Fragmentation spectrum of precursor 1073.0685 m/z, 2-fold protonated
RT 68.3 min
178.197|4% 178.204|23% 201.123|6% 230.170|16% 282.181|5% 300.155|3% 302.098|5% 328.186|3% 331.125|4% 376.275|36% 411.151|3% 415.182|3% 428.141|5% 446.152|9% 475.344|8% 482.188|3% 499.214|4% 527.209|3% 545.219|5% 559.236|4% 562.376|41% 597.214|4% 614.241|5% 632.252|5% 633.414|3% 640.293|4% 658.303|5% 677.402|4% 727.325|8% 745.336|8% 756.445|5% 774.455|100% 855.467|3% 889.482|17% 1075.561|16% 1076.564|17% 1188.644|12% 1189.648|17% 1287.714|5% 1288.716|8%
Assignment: ISVGSDADLVIWDPDSVK(tmt)
How sure: 0.99
Elemental formula: C93[13C]4H154N21[15N]O32
Calculated monoisotopic mass: 2144.1204 Da
Mass error: +1.0 ppm
Cleavages seen: 11 of 17
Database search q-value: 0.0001
Organism: Mus musculus
Precursor neutral mass: 2144.122 Da
Stretches of unproven order: I1-S2, V3-D8
Assigned peaks:
* 376.275 = y1
* 475.344 = y2
* 562.376 = y3
* 677.402 = y4
* 774.455 = y5
* 889.482 = y6
* 1075.561 = y7
* 1188.644 = y8
* 1287.714 = y9
* 201.123 = b2
* 745.336 = b8
* 756.445 = y5-18
* 282.181 = b3-18
* 727.325 = b8-18
* 300.155 = int ADL
* 302.098 = int DAD
* 328.186 = int DLV
* 331.125 = int GSDA
* 415.182 = int DADL
* 230.170 = tag ion
* 1076.564 = y7 iso1
* 1189.648 = y8 iso1

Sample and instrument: The sample was sourced from Mus musculus. Sample conditions: run type: fraction series; material: liver; genotype: Hlcs floxed; time: 24 h fasted; tmt mix: eGFP-injected control and iCre-injected Hlcs liver knockout; fraction: 17. The digest was prepared with trypsin. The measurements used Orbitrap Fusion Lumos as the mass spectrometer and HCD for fragmentation.